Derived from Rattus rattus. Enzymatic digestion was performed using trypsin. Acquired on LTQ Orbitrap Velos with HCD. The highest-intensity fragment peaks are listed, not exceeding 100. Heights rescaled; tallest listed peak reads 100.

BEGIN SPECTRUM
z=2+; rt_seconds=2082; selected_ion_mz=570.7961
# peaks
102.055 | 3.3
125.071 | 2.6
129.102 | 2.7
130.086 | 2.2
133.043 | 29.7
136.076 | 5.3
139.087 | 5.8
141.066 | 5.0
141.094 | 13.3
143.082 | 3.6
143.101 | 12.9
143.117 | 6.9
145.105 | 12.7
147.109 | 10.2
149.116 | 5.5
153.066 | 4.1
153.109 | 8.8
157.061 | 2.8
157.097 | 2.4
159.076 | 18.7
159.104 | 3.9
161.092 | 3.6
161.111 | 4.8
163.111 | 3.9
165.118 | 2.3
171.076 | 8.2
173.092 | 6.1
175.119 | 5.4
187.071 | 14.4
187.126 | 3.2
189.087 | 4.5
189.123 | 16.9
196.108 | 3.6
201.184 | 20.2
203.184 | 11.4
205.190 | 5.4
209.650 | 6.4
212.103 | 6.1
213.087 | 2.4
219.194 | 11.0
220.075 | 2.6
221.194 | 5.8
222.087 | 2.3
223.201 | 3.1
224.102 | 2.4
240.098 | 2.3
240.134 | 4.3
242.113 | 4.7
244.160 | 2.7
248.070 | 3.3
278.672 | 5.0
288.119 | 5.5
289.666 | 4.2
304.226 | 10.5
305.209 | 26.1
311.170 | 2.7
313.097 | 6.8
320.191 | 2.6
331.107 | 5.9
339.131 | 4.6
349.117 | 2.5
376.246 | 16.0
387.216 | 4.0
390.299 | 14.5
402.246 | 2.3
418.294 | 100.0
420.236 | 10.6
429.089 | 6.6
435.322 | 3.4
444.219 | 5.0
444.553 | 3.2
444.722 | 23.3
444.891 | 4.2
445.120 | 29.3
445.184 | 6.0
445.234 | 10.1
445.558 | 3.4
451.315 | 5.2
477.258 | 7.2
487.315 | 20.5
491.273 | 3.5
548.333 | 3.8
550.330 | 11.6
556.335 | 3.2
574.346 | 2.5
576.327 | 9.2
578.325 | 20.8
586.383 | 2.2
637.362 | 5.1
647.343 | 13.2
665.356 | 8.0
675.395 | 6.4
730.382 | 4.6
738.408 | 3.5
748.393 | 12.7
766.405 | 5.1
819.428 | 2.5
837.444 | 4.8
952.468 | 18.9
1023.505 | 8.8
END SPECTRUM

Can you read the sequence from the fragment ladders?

Since the precursor at m/z 570.7961 has charge 2+, its neutral mass is 1139.578 Da.

b series read N-terminus first; origin at a proton (1.007):
b1 418.294: +417.287 = L/I with the terminal +304.21
b2 578.325: +160.031 = C(+57.02)
b3 665.356: +87.031 = S
b4 766.405: +101.049 = T
b5 837.444: +71.039 = A
b6 952.468: +115.024 = D
b7 1023.505: +71.037 = A
Last b -> MH+ - H2O (whole peptide): 99.07 = V

Spectrum assigned to [+304.2054]-LC[+57.0215]STADAV (calc. 1139.580 Da). Telling L from I takes more than these masses.

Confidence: almost certain, 99%
Fragment assignments: {"133.04": "immonium C(cam)", "189.12": "y2", "288.12": "int(TAD)", "305.21": "whole tag", "331.11": "int(C[+57.0215]ST-H2O)", "349.12": "int(C[+57.0215]ST)", "390.30": "a1", "418.29": "b1", "550.33": "a2", "578.33": "b2", "637.36": "a3", "647.34": "b3-H2O", "665.36": "b3", "738.41": "a4", "748.39": "b4-H2O", "766.41": "b4", "819.43": "b5-H2O", "837.44": "b5", "952.47": "b6", "1023.51": "b7"}